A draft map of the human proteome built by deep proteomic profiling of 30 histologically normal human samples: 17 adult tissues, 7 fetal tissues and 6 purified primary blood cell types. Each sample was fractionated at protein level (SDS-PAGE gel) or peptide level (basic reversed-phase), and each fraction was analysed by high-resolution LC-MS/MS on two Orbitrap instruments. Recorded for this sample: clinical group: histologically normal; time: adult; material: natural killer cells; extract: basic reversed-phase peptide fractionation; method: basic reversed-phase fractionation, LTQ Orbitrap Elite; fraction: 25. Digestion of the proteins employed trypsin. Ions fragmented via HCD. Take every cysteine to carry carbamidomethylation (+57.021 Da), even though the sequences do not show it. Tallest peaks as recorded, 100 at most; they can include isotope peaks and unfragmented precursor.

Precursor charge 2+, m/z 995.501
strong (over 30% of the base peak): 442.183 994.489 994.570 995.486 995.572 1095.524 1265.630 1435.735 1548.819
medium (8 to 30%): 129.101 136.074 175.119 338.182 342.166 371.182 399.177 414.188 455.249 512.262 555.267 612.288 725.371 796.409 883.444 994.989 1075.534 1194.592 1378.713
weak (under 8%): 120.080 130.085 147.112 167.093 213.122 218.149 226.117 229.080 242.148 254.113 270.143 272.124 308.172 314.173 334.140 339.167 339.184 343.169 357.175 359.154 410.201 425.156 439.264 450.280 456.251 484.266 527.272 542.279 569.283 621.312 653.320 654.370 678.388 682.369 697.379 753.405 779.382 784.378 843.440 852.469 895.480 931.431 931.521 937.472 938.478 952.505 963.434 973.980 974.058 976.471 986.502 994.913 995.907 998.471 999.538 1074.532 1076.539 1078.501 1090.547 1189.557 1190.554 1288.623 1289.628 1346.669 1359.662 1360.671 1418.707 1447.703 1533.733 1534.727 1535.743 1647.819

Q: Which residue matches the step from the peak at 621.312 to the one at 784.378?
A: The spacing of 163.066 matches tyrosine (Y), whose residue mass is 163.063.

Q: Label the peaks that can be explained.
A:
- 175.119: y1 +R
- 621.312: y5
- 784.378: y6 +Y
- 883.444: y7 +V
- 998.471: y8 +D
- 1095.524: y9 +P
- 1194.592: y10 +V
- 1265.630: y11 +A
- 1378.713: y12 +I
- 1435.735: y13 +G
- 1548.819: y14 +I
- 843.440: y15^2 +H
- 442.183: b4
- 555.267: b5 +I
- 612.288: b6 +G
- 725.371: b7 +I
- 796.409: b8 +A
- 895.480: b9 +V
- 1078.501: y9-NH3
- 1418.707: y13-NH3
- 414.188: a4
- 527.272: a5
- 697.379: a7
- 986.502: precursor-H2O^2
- 242.148: internal GIA
- 308.172: internal GHI
- 120.080: imm F
- 136.074: imm Y

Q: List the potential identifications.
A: [Carbamyl]-GFGHIGIAVPDVYSACKR
Match probability: 99%

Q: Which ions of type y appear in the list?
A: y1, y5, y6, y7, y8, y9, y10, y11, y12, y13, y14 and y15.